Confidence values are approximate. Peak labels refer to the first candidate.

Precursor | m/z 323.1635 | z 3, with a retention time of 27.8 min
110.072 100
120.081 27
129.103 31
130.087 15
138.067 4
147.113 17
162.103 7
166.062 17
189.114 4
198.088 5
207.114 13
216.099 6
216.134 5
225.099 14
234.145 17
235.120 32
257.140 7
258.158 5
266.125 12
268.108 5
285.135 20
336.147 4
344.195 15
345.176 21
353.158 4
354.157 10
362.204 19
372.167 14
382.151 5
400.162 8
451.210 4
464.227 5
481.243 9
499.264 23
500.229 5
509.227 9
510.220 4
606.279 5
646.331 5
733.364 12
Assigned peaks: 147.11 (y1 +K); 234.15 (y2 +S); 362.20 (y3 +Q); 499.26 (y4 +H); 646.33 (y5 +F); 733.36 (y6 +S); 235.12 (b2 +PH); 606.28 (b5 +SFH); 129.10 (y1-H2O); 130.09 (y1-NH3); 216.13 (y2-H2O); 344.20 (y3-H2O); 345.18 (y3-NH3); 451.21 (b4-H2O); 198.09 (internal QS-H2O); 216.10 (internal QS); 225.10 (internal HS); 257.14 (internal FH-CO); 266.13 (internal HQ); 285.14 (internal FH); 353.16 (internal HQS); 354.16 (internal HSF-H2O); 372.17 (internal HSF); 500.23 (internal SFHQ); 509.23 (internal HSFH); 110.07 (H immonium); 120.08 (F immonium)
Peptide matches:
1. PHSFHQSK, 99%
Modified residues: none; Elemental formula: C43H62N14O12; Monoisotopic mass: 966.4672 Da; Precursor mass error: +1.6 ppm; Intensity explained: 84%; Bond coverage: 6 of 7; Taxon: Homo sapiens; Measured neutral mass: 966.469 Da

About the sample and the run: Sample origin: Homo sapiens. Conditions of this sample: strain: HEK293T; material: cells; method: Q Exactive, data-dependent MS/MS. Fragmentation by HCD.